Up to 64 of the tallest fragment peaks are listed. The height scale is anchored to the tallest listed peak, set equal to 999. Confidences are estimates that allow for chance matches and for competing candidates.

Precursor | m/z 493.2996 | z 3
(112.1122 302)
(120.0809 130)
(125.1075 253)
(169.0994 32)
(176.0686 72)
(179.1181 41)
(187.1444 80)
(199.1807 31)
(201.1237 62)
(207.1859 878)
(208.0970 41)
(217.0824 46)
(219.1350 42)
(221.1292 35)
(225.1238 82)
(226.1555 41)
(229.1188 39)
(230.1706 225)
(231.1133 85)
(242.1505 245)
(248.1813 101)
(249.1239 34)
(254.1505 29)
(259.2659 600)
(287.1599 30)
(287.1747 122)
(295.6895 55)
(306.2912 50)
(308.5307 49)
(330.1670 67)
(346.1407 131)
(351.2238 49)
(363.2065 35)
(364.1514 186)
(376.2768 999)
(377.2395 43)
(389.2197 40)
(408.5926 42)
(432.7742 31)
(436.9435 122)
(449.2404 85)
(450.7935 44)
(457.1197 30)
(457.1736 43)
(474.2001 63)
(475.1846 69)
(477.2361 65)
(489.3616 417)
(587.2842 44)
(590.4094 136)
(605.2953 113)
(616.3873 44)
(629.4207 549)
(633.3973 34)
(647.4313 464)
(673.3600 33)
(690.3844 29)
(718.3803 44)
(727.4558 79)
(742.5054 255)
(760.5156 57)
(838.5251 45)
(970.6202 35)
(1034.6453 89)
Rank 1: LQFTDILGTIK(tmt)
Probability: 99%
Formula: C66[13C]4H117N14[15N]O19; Calculated mass: 1476.8755 Da; Bond coverage: 8 of 10; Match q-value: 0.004; Observed mass: 1476.877 Da
Interpreted peaks: y1 (376.28) | y2 (489.36) | y3 (590.41) | y4 (647.43) | y5 (760.52) | b2 (242.15) | b3 (389.22) | b5 (605.30) | b6 (718.38) | y4-H2O (629.42) | y5-H2O (742.51) | y7-H2O (970.62) | b2-NH3 (225.12) | b5-H2O (587.28) | a6 (690.38) | internal DI-CO (201.12) | internal TD (217.08) | internal FT-CO (221.13) | internal DI (229.12) | internal FT-H2O (231.11) | internal FT (249.12) | internal TDI (330.17) | internal FTD-H2O (346.14) | internal FTD (364.15) | internal FTDI (477.24) | Imm-F (120.08) | whole tag (230.17)

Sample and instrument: Organism of origin: Bacillus subtilis PY79. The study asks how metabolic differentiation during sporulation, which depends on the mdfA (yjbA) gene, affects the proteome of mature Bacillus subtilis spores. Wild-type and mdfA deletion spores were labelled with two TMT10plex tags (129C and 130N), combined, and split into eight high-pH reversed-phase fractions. Recorded for this sample: strain: PY79; material: mature spores; extract: high pH reversed-phase peptide fraction; fraction: 6. Protein cleavage by trypsin. What were the spectra measured on? Orbitrap Fusion.